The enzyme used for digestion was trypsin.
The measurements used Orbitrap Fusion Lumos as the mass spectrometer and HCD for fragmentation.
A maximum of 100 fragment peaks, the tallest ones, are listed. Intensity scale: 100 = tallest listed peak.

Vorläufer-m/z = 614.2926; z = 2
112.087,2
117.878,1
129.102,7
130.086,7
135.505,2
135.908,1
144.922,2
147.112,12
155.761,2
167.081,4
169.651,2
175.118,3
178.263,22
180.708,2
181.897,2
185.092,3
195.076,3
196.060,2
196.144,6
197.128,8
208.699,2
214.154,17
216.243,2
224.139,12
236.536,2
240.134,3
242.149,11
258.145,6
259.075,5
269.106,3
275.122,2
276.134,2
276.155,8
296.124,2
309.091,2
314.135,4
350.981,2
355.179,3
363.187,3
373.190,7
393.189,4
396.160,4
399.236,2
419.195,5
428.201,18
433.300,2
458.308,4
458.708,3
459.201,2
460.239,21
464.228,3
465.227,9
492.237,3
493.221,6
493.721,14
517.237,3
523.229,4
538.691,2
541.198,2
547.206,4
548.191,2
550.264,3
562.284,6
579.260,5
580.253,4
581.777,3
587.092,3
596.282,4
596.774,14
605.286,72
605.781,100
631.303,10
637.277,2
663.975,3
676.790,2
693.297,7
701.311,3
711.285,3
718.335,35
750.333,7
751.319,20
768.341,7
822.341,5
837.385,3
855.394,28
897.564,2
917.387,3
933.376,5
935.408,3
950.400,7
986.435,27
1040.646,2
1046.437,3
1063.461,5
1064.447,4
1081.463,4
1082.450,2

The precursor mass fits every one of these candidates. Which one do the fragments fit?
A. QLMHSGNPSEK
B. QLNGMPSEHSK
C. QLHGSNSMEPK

Candidate A: QLMHSGNPSEK. Count of matched b and y ions: 15 for A, 6 for B and 8 for C.

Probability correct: 99%
Identified fragments: 129.10: y1-H2O; 130.09: y1-NH3; 147.11: y1; 167.08: PS-H2O internal; 185.09: PS internal; 214.15: a2; 224.14: b2-H2O; 242.15: b2; 258.15: y2-H2O; 269.11: MH internal; 276.16: y2; 296.12: PSE-H2O internal; 314.14: PSE internal; 355.18: b3-H2O; 363.19: y3; 373.19: b3; 396.16: HSGN internal; 419.20: y8-H2O++; 428.20: y8++; 460.24: y4; 492.24: b4-H2O; 493.22: b4-NH3; 493.72: y9++; 550.26: y10++; 580.25: b5-NH3; 605.29: precursor-H2O++; 605.78: precursor-NH3++; 631.30: y6; 637.28: b6-NH3; 701.31: y7-NH3; 718.34: y7; 750.33: b7-H2O; 751.32: b7-NH3; 768.34: b7; 837.39: y8-H2O; 855.39: y8; 935.41: b9-NH3; 986.44: y9; 1063.46: b10-H2O; 1064.45: b10-NH3; 1081.46: b10
Probably mixed in: EM[Oxidation]QENDASMR, charge 2, m/z 613.74; its peaks: 175.12: y1; 393.19: y3; 464.23: y4; 693.30: y6; 822.34: y7; 950.40: y8